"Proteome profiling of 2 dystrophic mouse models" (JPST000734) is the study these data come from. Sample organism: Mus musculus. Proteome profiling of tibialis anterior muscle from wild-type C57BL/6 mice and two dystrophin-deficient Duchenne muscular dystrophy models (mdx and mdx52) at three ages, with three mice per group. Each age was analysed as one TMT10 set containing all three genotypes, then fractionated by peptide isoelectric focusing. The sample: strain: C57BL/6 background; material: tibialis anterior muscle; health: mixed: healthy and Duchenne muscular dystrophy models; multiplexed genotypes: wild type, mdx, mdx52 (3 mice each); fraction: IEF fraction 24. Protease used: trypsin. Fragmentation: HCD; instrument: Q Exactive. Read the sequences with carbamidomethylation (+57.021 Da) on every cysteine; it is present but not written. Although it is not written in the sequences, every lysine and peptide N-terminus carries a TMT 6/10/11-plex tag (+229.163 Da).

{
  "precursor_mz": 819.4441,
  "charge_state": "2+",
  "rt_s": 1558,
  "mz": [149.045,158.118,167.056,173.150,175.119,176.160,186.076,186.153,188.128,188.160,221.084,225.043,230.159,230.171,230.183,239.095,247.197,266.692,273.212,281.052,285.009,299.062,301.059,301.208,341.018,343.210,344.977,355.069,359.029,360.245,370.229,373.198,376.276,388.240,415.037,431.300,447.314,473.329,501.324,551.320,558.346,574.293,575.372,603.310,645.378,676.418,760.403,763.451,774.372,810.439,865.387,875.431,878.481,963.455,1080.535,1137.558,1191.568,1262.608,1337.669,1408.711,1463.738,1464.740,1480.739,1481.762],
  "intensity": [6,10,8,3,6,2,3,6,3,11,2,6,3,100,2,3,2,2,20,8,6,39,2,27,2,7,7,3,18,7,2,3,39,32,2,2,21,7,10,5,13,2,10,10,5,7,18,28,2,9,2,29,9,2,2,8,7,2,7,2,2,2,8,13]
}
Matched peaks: 230.171 intact tag | 376.276 y1 | 388.240 b2 | 875.431 b7 | 763.451 y5 | 301.208 b1 | 447.314 y2 | 273.212 a1 | 760.403 b6 | 558.346 b4 | 575.372 y3 | 501.324 b3 | 878.481 y6 | 810.439 precursor-H2O 2+ | 1137.558 y9 | 473.329 a3 | 676.418 y4 | 360.245 a2 | 1191.568 b10 | 1337.669 y11 | 645.378 b5 | 1262.608 b11 | 370.229 b2-H2O | 1080.535 y8
Ranking:
* ASLGSDDSTQAK - 99%
Modified residues: only the fixed ones
Elemental formula: C62[13C]8H118N16[15N]2O26
Calculated monoisotopic mass: 1636.8674 Da
Error: +3.8 ppm
Bond coverage: 11 of 11
Source protein: Adenylate cyclase type 9 (Adcy9, P51830)
Precursor neutral mass: 1636.874 Da